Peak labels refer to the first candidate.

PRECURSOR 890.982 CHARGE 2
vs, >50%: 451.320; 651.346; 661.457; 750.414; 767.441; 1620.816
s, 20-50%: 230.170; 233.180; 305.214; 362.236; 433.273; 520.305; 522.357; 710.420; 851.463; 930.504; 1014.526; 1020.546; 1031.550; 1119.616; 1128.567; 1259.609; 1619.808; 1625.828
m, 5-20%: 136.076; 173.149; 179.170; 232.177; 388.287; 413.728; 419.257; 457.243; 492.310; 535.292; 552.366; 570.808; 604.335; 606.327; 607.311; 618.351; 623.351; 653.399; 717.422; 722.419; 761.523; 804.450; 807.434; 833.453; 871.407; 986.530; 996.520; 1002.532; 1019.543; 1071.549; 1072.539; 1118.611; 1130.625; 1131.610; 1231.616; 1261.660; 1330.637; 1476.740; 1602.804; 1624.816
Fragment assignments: 451.320 is y1, 522.357 is y2, 653.399 is y3, 710.420 is y4, 767.441 is y5, 930.504 is y6, 1031.550 is y7, 1130.625 is y8, 1261.660 is y9, 362.236 is b1, 419.257 is b2, 520.305 is b3, 651.346 is b4, 750.414 is b5, 851.463 is b6, 1014.526 is b7, 1071.549 is b8, 1128.567 is b9, 1259.609 is b10, 1330.637 is b11, 457.243 is y6-NH3^2, 833.453 is b6-H2O, 996.520 is b7-H2O, 492.310 is a3, 623.351 is a4, 722.419 is a5, 986.530 is a7, 1231.616 is a10, 136.076 is imm(Y), 305.214 is whole tag
Plausible peptides:
* (tmtpro)-GGTMVTYGGMAK(tmtpro) [secure, 99%]
Modifications: a TMTpro tag on the N-terminus and a TMTpro tag on K12 | Chemical formula: C65[13C]14H131N15[15N]4O22S2 | Calculated mass: 1779.9509 Da | Explained intensity: 61% | Backbone bonds with an ion: 11 of 11 | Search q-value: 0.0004 | From protein: Enoyl-[acyl-carrier-protein] reductase, mitochondrial (MECR, Q9BV79) | Residues: 279-290 | Precursor neutral mass: 1779.949 Da | Order not shown by the fragments: none
Further peaks fit a co-eluting peptide: (tmtpro)-QGNLSSQVPLK(tmtpro), 2+, precursor 890.04. Ions: 604.335 is b3, 661.457 is y3, 717.422 is b4, 804.450 is b5, 1019.543 is b7, 1118.611 is b8

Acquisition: Taxonomy: Homo sapiens. Proteolysis: trypsin. Tandem mass spectra were obtained on Q Exactive HF by means of HCD fragmentation.